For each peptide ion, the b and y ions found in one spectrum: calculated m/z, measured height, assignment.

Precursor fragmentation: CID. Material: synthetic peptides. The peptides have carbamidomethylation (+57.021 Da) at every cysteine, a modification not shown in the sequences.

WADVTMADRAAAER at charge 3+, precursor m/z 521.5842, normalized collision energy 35
175.119 | 1% (y1); 258.124 | 8% (b2); 259.140 | 2% (y5^2); 337.191 | 5% (y6^2); 373.151 | 4% (b3); 375.199 | 2% (y3)
394.704 | 3% (y7^2); 430.223 | 9% (y8^2); 446.236 | 2% (y4); 472.219 | 5% (b4); 495.743 | 8% (y9^2); 546.267 | 24% (y10^2)
573.267 | 2% (b5); 595.801 | 10% (y11^2); 630.296 | 23% (b12^2); 653.314 | 100% (y12^2); 673.374 | 2% (y6); 688.833 | 33% (y13^2)

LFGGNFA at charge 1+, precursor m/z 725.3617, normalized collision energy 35
261.160 | 3% (b2); 351.166 | 3% (y3); 375.203 | 5% (b4); 408.188 | 6% (y4); 465.209 | 27% (y5); 489.246 | 26% (b5)
612.278 | 10% (y6); 636.314 | 100% (b6)

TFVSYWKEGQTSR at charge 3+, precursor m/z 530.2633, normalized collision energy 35
249.123 | 16% (b2); 348.192 | 5% (b3); 363.199 | 1% (y3); 403.212 | 2% (y7^2); 435.224 | 2% (b4); 496.251 | 8% (y8^2)
521.256 | 6% (b8^2); 577.783 | 8% (y9^2); 598.287 | 2% (b5); 621.299 | 38% (y10^2); 670.833 | 100% (y11^2); 744.367 | 2% (y12^2)

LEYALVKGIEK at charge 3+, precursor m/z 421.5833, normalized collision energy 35
147.113 | 2% (y1); 243.134 | 20% (b2); 337.216 | 2% (y6^2); 393.758 | 5% (y7^2); 406.197 | 2% (b3); 429.276 | 3% (y8^2)
446.261 | 3% (y4); 510.808 | 100% (y9^2); 558.819 | 2% (b10^2); 574.356 | 2% (y5); 575.329 | 36% (y10^2); 590.318 | 2% (b5)
673.424 | 2% (y6); 786.508 | 1% (y7); 874.503 | 1% (b8)

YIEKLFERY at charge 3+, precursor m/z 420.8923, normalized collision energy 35
277.155 | 8% (b2); 307.650 | 2% (y4^2); 338.182 | 1% (y2); 364.192 | 1% (y5^2); 406.197 | 4% (b3); 428.240 | 3% (y6^2)
467.225 | 5% (y3); 492.761 | 100% (y7^2); 549.303 | 38% (y8^2); 614.293 | 4% (y4); 727.377 | 4% (y5)

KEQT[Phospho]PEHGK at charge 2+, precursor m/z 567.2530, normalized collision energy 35
204.134 | 34% (y2); 235.622 | 2% (y4^2); 258.145 | 30% (b2); 284.148 | 3% (y5^2); 332.639 | 9% (b5^2); 341.193 | 89% (y3)
374.655 | 25% (y6^2); 386.203 | 17% (b3); 397.160 | 4% (b6^2); 438.684 | 43% (y7^2); 465.689 | 15% (b7^2); 470.236 | 100% (y4)
494.200 | 57% (b8^2); 503.206 | 87% (y8^2); 664.270 | 6% (b5); 748.303 | 18% (y6); 793.313 | 34% (b6); 876.361 | 19% (y7)
930.372 | 25% (b7); 987.393 | 36% (b8); 1005.404 | 18% (y8)

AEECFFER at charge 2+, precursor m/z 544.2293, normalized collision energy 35
175.119 | 8% (y1); 201.087 | 40% (b2); 299.653 | 2% (y4^2); 304.162 | 31% (y2); 330.130 | 14% (b3); 379.668 | 4% (y5^2)
444.189 | 40% (y6^2); 451.230 | 51% (y3); 490.160 | 16% (b4); 508.711 | 10% (y7^2); 598.298 | 43% (y4); 637.229 | 13% (b5)
758.329 | 61% (y5); 784.297 | 10% (b6); 887.372 | 100% (y6); 913.340 | 10% (b7)

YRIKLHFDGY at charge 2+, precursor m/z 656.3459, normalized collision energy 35
320.172 | 6% (b2); 406.250 | 12% (b6^2); 433.256 | 9% (b3); 440.222 | 3% (y7^2); 479.785 | 32% (b7^2); 501.198 | 9% (y4)
537.298 | 82% (b8^2); 561.351 | 15% (b4); 565.809 | 29% (b9^2); 574.814 | 21% (y9^2); 638.257 | 100% (y5); 674.435 | 15% (b5)
751.341 | 6% (y6); 811.494 | 29% (b6); 992.520 | 3% (y8)